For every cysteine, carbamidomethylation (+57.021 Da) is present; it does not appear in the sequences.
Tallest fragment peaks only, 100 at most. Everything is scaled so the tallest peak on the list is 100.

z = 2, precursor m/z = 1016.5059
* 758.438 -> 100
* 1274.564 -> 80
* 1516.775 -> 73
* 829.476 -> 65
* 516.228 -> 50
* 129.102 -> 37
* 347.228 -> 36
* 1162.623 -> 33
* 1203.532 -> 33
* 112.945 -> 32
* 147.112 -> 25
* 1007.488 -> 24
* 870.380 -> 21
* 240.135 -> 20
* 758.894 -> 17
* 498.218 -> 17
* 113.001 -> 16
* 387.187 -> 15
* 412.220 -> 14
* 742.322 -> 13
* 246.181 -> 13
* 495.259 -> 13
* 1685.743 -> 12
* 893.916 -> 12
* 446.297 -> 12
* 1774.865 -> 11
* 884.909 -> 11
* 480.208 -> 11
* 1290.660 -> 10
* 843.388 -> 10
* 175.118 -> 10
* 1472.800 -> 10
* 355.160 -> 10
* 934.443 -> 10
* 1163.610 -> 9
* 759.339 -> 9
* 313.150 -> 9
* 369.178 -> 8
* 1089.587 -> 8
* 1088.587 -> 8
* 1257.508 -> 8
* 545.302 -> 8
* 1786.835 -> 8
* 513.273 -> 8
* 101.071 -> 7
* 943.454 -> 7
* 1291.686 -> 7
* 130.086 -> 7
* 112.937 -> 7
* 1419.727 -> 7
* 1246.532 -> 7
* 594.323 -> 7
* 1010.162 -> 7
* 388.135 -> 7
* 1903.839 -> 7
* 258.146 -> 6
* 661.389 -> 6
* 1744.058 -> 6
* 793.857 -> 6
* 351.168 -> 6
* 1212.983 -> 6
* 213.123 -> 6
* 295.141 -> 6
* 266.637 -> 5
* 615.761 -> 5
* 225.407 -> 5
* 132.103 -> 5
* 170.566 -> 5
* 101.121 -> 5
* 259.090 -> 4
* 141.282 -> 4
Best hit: KEEEPEQFWAPSQVTVK
Confidence: confident
Mods: none
Formula: C92H138N22O30
Mass error: +1.1 ppm
Bonds covered: 13 of 16
From protein: Uncharacterized protein (AXG93_2508s1210, A0A176WDG1)
Location: 53-69
Taxon: Marchantia polymorpha
Precursor neutral mass: 2030.997 Da
Stretches of unproven order: K1-E2, F8-W9, S12-Q13
Labelled peaks: 758.44 (y7) | 1274.56 (b10) | 1516.78 (y13) | 829.48 (y8) | 516.23 (b4) | 129.10 (y1-H2O) | 347.23 (y3) | 1162.62 (y10) | 1203.53 (b9) | 147.11 (y1) | 1007.49 (prec-H2O^2) | 870.38 (b7) | 240.14 (b2-H2O) | 758.89 (y13^2) | 498.22 (b4-H2O) | 387.19 (b3) | 412.22 (PSQV internal) | 742.32 (b6) | 246.18 (y2) | 893.92 (b15^2) | 446.30 (y4) | 1774.87 (y15) | 884.91 (b15-H2O^2) | 843.39 (b14^2) | 355.16 (PEQ internal) | 934.44 (b16-H2O^2) | 759.34 (PEQFWA internal) | 313.15 (PSQ internal) | 369.18 (b3-H2O) | 1786.84 (b15) | 101.07 (imm. Q) | 943.45 (b16^2) | 130.09 (y1-NH3) | 1419.73 (y12) | 388.14 (EEE internal) | 258.15 (b2) | 661.39 (y6) | 793.86 (b13^2) | 295.14 (PSQ-H2O internal) | 259.09 (EE internal)

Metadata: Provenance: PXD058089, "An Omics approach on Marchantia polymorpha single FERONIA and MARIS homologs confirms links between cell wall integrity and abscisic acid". The origin of the sample is Marchantia polymorpha. Experimental condition: run type: fraction series; material: thallus with rhizoids; pooled conditions: Tak-1, Tak-2, Mpfer-1, Mpmri-1; extract: strong cation exchange fractionation; fraction: SCX fraction 7. The digest was prepared with trypsin. The mass spectrometer used was Q Exactive Plus, with HCD as the fragmentation method.